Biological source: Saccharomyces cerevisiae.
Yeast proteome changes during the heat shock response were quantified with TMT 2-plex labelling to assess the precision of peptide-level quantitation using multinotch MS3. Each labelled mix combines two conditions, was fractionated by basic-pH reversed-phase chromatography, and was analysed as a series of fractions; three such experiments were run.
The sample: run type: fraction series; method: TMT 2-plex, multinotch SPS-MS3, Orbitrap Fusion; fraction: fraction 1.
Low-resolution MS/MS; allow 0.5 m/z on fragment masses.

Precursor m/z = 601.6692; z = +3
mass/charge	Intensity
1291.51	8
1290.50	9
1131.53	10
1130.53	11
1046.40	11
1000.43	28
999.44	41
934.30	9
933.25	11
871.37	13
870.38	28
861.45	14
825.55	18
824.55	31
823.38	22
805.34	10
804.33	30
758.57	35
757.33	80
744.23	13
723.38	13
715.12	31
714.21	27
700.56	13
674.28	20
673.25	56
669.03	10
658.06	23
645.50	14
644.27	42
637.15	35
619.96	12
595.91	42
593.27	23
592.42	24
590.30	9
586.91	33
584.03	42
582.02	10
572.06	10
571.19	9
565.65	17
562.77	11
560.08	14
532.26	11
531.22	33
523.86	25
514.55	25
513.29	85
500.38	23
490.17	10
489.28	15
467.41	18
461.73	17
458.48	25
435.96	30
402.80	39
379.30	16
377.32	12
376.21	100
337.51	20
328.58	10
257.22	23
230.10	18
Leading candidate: (tmt)-SVDILLEMC(cam)HK(tmt)
Posterior probability: 0.99
Chemical formula: C73[13C]8H137N17[15N]2O22S2; Calculated mass: 1801.9836 Da; Precursor error: +1.2 ppm; Precursor neutral mass: 1801.986 Da
Interpreted peaks:
376.21	y1
513.29	y2
673.25	y3
804.33	y4
402.80	y4++
933.25	y5
467.41	y5++
1046.40	y6
523.86	y6++
531.22	b3
644.27	b4
757.33	b5
379.30	b5++
870.38	b6
435.96	b6++
999.44	b7
500.38	b7++
1130.53	b8
565.65	b8++
1290.50	b9
714.21	b10++
595.91	precursor-H2O+++
377.32	y1 isotope
532.26	b3 isotope
674.28	y3 isotope
805.34	y4 isotope
871.37	b6 isotope
934.30	y5 isotope
1000.43	b7 isotope
1291.51	b9 isotope